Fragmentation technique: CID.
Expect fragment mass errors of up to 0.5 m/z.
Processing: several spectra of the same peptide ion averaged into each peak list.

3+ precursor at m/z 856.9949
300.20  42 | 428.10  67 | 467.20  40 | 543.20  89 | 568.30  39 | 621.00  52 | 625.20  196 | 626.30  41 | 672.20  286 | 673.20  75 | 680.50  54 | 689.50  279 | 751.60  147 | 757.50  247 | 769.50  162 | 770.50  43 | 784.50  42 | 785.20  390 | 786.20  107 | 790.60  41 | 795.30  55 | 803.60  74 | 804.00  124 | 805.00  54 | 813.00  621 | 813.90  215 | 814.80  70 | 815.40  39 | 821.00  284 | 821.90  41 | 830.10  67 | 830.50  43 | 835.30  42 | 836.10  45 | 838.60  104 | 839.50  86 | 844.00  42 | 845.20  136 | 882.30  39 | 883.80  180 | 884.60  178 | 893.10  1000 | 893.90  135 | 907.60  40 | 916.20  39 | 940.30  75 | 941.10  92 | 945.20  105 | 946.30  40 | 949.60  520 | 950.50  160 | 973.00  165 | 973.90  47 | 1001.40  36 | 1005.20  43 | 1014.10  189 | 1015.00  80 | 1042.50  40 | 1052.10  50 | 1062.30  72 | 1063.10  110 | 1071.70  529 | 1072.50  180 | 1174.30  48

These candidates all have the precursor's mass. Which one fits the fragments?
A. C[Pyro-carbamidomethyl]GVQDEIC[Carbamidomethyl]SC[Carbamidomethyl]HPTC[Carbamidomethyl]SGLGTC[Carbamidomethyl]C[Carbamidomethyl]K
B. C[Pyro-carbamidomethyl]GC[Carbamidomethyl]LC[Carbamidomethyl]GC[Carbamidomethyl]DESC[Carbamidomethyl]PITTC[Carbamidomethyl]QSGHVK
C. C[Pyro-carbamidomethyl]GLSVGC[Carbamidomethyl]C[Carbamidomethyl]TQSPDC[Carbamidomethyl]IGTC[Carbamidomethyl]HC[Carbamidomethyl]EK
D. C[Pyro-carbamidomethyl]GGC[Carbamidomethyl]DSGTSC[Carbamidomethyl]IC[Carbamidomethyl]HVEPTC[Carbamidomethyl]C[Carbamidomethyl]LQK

A.

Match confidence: confident
Fragment annotation:
ion	m/z
y3	467.20
y4	568.30
y5	625.20
y7	795.30
y8	882.30
y9	1042.50
y12^2+	689.50
y13^2+	769.50
y14^2+	813.00
y15^2+	893.10
y16^2+	949.60
y17^2+	1014.10
y18^2+	1071.70
y19^3+	757.50
b3	300.20
b4	428.10
b5	543.20
b6	672.20
b7	785.20
b8	945.20
b16^2+	916.20
b17^2+	973.00
b18^2+	1001.40
b19^2+	1052.10
y15-H2O^2+	883.80
b10-H2O	1174.30
y5 13C	626.30
b6 13C	673.20
b7 13C	786.20
b8 13C	946.30